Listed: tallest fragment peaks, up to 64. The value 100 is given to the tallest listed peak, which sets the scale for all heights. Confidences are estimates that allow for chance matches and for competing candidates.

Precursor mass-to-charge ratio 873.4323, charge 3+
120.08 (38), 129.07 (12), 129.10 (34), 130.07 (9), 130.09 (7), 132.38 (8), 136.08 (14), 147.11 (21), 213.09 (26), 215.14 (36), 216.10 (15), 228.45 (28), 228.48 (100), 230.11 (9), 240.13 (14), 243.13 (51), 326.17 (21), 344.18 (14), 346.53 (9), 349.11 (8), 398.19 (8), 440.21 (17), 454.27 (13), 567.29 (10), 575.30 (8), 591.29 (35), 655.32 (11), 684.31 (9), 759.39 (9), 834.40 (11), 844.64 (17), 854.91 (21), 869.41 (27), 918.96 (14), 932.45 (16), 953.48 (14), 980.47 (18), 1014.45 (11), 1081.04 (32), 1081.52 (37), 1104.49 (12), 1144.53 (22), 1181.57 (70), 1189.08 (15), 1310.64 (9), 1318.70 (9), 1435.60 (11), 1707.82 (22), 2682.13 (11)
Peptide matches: {"LETNPDIKPSNVEPMEKEFGLCK": 0.90}
Mods: none
Molecular formula: C114H184N28O38S2
Monoisotopic mass: 2617.2768 Da
Bonds covered: 9 of 22
Protein match: Guanine nucleotide-binding protein-like 3 (GNL3, Q9BVP2)
Residues: 92-114
Organism: Homo sapiens
Measured neutral mass: 2617.275 Da
Residues the ladder does not order: L1-E2, P5-K8, P9-V12, P14-M15, E16-E18, F19-C22
Annotation:
120.08 immonium F
129.10 y_1-H2O
130.09 y_1-NH3
147.11 y_1
213.09 int(PD)
215.14 a_2
216.10 int(TN)
243.13 b_2
326.17 b_3-H2O
344.18 b_3
440.21 b_4-H2O
454.27 int(PDIK)
567.29 y_5
591.29 y_10 2+
759.39 b_14-NH3 2+
953.48 y_8
1081.04 y_19 2+
1181.57 y_10
1310.64 y_11
1707.82 y_15

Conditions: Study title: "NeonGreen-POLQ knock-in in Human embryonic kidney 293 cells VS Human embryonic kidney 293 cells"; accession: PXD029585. This sample is of Homo sapiens origin. Conditions of this sample: strain: HEK-293T; material: nuclear extract; extract: mNeonGreen-Trap immunoprecipitation. Enzymatic digestion was performed using trypsin. Acquisition: HCD on Orbitrap Exploris 480.